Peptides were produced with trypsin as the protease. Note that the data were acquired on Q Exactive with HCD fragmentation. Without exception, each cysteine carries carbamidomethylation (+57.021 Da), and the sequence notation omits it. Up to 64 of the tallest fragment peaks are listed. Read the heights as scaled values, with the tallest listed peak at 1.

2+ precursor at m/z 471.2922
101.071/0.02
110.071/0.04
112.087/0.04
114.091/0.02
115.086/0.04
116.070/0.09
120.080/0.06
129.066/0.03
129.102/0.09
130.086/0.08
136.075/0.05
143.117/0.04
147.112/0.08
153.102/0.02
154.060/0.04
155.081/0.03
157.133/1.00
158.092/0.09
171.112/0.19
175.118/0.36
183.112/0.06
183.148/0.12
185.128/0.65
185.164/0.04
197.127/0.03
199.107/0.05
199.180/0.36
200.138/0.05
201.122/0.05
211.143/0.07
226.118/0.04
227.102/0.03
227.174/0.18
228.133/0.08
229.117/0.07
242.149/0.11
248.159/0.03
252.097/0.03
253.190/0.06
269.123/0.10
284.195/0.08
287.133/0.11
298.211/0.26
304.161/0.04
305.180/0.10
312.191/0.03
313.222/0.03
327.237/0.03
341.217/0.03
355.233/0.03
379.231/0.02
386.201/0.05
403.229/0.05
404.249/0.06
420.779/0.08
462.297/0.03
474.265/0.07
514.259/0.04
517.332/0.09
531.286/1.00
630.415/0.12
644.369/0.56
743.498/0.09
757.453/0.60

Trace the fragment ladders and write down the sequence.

The precursor at m/z 471.2922 with charge 2+ has a neutral mass of 940.570 Da.

Stepping through the y ions from the C-terminus, beginning from water plus a proton (19.018):
y1 175.118: +156.100 = R
y2 304.161: +129.043 = E
y3 403.229: +99.068 = V
y4 474.265: +71.036 = A
y5 531.286: +57.021 = G
y6 644.369: +113.083 = L/I
y7 757.453: +113.084 = L/I
Remaining mass between the last y ion and MH+: 184.12 = a gap (could be A + L/I, in either order)

From the N-terminus, the b series, with one proton (1.007) as its origin:
b2 185.128: +184.121 = a gap (could be A + L/I, in either order)
b3 298.211: +113.083 = L/I

These singly charged ions give only part of the sequence: (184.121 Da)LLGAVER. I and L are not distinguished.

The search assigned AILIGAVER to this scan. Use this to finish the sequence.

The gap of 184.121 is AI, calculated 184.121.
The whole peptide comes to 940.571 Da, against 940.570 measured.

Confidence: high
Ions assigned: 101.071 int. GA-CO, 112.087 Imm-R-NH3, 129.066 int. GA, 143.117 int. IG-CO, 157.133 a2+, 158.092 y1-NH3+, 171.112 int. IG, 175.118 y1+, 185.128 b2+, 199.180 int. IL-CO, 201.122 int. VE-CO, 227.174 int. IL, 228.133 int. GAV, 229.117 int. VE, 242.149 int. IGA, 284.195 int. LIG, 287.133 y2-NH3+, 298.211 b3+, 304.161 y2+, 341.217 int. IGAV, 355.233 int. LIGA, 379.231 y7++, 386.201 y3-NH3+, 403.229 y3+, 474.265 y4+, 514.259 y5-NH3+, 531.286 y5+, 644.369 y6+, 757.453 y7+